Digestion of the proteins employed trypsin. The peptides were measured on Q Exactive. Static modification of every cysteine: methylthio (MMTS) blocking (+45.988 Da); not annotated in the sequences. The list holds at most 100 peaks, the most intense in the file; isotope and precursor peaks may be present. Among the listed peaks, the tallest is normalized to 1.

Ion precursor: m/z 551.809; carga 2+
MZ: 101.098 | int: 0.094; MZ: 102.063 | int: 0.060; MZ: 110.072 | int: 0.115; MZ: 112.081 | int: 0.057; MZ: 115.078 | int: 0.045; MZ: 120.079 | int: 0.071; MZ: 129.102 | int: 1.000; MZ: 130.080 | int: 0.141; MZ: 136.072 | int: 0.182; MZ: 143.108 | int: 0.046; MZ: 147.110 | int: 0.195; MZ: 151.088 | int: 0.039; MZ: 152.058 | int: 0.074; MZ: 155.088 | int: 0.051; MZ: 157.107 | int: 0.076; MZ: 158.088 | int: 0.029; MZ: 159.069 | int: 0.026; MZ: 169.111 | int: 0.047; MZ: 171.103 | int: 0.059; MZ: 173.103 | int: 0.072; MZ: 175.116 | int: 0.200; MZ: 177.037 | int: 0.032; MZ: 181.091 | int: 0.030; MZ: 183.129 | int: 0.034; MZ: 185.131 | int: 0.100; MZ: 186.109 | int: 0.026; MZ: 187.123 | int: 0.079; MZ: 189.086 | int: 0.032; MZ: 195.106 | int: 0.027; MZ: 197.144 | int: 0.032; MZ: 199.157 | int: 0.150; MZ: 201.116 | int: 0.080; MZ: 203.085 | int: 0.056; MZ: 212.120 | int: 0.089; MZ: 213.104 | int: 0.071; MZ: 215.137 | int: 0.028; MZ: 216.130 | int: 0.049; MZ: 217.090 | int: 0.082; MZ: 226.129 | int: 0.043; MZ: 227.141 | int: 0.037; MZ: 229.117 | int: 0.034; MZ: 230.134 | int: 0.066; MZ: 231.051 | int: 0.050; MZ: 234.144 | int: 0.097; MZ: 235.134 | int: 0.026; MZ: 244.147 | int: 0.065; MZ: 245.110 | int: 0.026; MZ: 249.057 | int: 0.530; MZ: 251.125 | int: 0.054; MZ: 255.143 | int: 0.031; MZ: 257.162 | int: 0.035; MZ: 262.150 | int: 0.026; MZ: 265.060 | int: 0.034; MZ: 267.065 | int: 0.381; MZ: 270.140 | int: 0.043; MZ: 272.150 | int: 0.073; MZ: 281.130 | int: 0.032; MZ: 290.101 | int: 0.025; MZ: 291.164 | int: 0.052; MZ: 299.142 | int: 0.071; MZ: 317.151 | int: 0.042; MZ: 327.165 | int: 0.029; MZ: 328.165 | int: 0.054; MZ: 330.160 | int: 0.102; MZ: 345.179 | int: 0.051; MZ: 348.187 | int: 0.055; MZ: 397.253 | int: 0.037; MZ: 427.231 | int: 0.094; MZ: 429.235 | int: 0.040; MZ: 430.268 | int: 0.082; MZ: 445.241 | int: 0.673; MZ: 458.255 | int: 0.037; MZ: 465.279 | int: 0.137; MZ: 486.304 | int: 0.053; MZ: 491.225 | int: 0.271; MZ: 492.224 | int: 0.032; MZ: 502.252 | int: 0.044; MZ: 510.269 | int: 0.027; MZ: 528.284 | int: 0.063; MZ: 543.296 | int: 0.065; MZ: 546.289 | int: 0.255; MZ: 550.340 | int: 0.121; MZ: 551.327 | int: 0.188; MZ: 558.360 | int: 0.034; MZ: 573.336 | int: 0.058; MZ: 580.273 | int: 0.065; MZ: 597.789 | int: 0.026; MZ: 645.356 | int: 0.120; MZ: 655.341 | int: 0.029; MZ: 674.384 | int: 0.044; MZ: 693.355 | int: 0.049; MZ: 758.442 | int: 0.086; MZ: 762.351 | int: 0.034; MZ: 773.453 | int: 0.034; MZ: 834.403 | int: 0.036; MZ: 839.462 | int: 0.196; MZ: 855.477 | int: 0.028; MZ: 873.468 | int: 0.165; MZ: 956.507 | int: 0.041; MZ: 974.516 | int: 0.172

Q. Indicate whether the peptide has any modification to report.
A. No.

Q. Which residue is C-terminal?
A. Lysine, written K.

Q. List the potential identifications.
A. KTDLVTPGGSK
Match probability: 99%

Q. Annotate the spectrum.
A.
- y_1-H2O, 129.10
- y_5, 445.24
- y_6, 546.29
- y_1, 147.11
- y_10, 974.52
- y_9, 873.47
- y_7, 645.36
- y_2, 234.14
- y_5-H2O, 427.23
- y_8, 758.44
- a_4, 430.27
- parent-NH3++, 543.30
- y_6-H2O, 528.28
- y_4, 348.19
- y_3, 291.16
- b_3, 345.18
- y_2-H2O, 216.13
- b_10, 956.51
- internal TDLV, 429.24
- b_4, 458.26
- b_3-H2O, 327.17

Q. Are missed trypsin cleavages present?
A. No cut occurred after K1, so the count is 1.

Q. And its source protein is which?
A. Cysteine protease inhibitor 1 (P20347), residues 167 to 177; it is shared, with other genes numbering 5.

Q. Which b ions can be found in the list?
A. b3, b4 and b10.